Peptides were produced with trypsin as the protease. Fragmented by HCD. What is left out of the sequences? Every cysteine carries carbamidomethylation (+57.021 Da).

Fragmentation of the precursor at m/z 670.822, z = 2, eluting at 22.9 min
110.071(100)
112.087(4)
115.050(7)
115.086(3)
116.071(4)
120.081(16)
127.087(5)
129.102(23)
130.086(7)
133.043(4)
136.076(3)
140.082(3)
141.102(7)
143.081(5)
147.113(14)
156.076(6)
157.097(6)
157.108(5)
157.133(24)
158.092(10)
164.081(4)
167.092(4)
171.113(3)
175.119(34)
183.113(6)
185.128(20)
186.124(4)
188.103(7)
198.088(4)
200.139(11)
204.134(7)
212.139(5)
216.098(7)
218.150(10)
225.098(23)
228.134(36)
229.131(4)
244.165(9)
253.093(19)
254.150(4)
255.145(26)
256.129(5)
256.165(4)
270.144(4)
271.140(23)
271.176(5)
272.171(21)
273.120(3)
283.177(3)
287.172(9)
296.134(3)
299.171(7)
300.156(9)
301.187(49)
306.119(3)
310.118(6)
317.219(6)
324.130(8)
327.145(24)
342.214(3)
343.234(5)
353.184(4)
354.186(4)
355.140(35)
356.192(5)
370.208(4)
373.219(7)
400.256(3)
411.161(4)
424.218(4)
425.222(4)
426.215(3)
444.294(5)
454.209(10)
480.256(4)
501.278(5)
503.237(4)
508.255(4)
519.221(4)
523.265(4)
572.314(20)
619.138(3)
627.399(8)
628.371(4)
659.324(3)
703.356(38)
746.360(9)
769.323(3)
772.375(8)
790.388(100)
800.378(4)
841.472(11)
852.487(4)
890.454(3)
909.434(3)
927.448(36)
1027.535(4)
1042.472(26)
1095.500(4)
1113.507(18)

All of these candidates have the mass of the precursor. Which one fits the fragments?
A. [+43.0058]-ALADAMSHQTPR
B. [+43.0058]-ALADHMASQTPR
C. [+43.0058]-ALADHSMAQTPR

Candidate C, [+43.0058]-ALADHSMAQTPR. Number of matched b and y ions: 10 for A, 11 for B and 14 for C.

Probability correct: 0.99
Annotation: 110.071 = H immonium, 112.087 = R-NH3 immonium, 115.050 = b1, 157.108 = y1-H2O, 157.133 = internal LA-CO, 158.092 = y1-NH3, 175.119 = y1, 185.128 = internal LA, 200.139 = a2, 225.098 = internal HS, 228.134 = b2, 253.093 = internal DH, 255.145 = y2-NH3, 271.176 = a3, 272.171 = y2, 299.171 = b3, 300.156 = internal LAD, 324.130 = internal ADH, 356.192 = y3-NH3, 373.219 = y3, 411.161 = internal ADHS, 501.278 = y4, 572.314 = y5, 703.356 = y6, 769.323 = b7, 772.375 = y7-H2O, 790.388 = y7, 909.434 = y8-H2O, 927.448 = y8, 1042.472 = y9, 1095.500 = y10-H2O, 1113.507 = y10